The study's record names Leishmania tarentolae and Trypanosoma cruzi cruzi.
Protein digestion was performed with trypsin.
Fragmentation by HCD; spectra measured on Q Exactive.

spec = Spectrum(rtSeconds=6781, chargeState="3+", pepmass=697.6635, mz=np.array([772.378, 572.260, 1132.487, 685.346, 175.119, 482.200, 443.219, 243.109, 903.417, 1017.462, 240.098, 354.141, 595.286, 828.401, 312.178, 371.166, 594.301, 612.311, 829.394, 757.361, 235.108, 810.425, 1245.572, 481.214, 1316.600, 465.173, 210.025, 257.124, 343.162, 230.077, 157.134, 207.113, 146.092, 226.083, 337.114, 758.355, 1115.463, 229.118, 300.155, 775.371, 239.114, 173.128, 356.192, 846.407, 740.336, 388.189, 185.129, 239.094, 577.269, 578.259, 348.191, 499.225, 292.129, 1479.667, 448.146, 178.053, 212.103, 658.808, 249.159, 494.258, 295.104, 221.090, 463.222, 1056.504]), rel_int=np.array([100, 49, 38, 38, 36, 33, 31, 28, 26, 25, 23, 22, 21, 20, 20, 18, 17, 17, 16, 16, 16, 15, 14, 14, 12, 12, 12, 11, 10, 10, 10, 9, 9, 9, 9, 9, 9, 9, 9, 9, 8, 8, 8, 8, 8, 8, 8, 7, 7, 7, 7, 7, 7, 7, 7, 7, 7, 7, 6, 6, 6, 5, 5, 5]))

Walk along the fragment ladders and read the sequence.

The neutral mass of the precursor (m/z 697.6635, 3+) is 2089.969 Da.

y ladder, read from the C-terminal end, beginning with water plus a proton (19.018):
y1 175.119: +156.101 = R
y2 312.178: +137.059 = H
y3 443.219: +131.041 = M
y4 572.260: +129.041 = E
y5 685.346: +113.086 = L/I
y6 772.378: +87.032 = S
y7 903.417: +131.039 = M
y8 1017.462: +114.045 = N
y9 1132.487: +115.025 = D
y10 1245.572: +113.085 = L/I
y11 1316.600: +71.028 = A
y12 1479.667: +163.067 = Y
From the last y ion to the whole peptide (MH+): 611.31 = residues left unassigned

In the b series, reading runs from the N-terminus and begins at a proton (1.007):
b2 257.124: +256.117 = possibly Q + Q
b3 371.166: +114.042 = N
b4 499.225: +128.059 = Q
b5 612.311: +113.086 = L/I
b6 775.371: +163.060 = Y
b7 846.407: +71.036 = A

From these steps alone: <256.117>NQLYALDNMSLEMHR. Any L could be I.

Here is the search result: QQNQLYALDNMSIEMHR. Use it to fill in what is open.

256.117 = QQ (calculated 256.117)
Whole peptide: calculated 2089.967 Da, measured 2089.969.

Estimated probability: 0.99
Matched peaks: 175.119 = y1 +R, 312.178 = y2 +H, 443.219 = y3 +M, 572.260 = y4 +E, 685.346 = y5 +I, 772.378 = y6 +S, 903.417 = y7 +M, 1017.462 = y8 +N, 1132.487 = y9 +D, 1245.572 = y10 +L, 1316.600 = y11 +A, 658.808 = y11^2, 1479.667 = y12 +Y, 740.336 = y12^2, 257.124 = b2 +QQ, 371.166 = b3 +N, 499.225 = b4 +Q, 612.311 = b5 +L, 775.371 = b6 +Y, 846.407 = b7 +A, 1115.463 = y9-NH3, 239.114 = b2-H2O, 240.098 = b2-NH3, 354.141 = b3-NH3, 481.214 = b4-H2O, 482.200 = b4-NH3, 594.301 = b5-H2O, 595.286 = b5-NH3, 757.361 = b6-H2O, 758.355 = b6-NH3, 828.401 = b7-H2O, 829.394 = b7-NH3, 1056.504 = b9-H2O, 157.134 = int(AL-CO), 185.129 = int(AL), 207.113 = int(YA-CO), 229.118 = int(LD), 230.077 = int(DN), 235.108 = int(YA), 243.109 = int(QN), 300.155 = int(ALD), 343.162 = int(LDN), 348.191 = int(LYA), 356.192 = int(NQL), 448.146 = int(DNMS), 463.222 = int(YALD)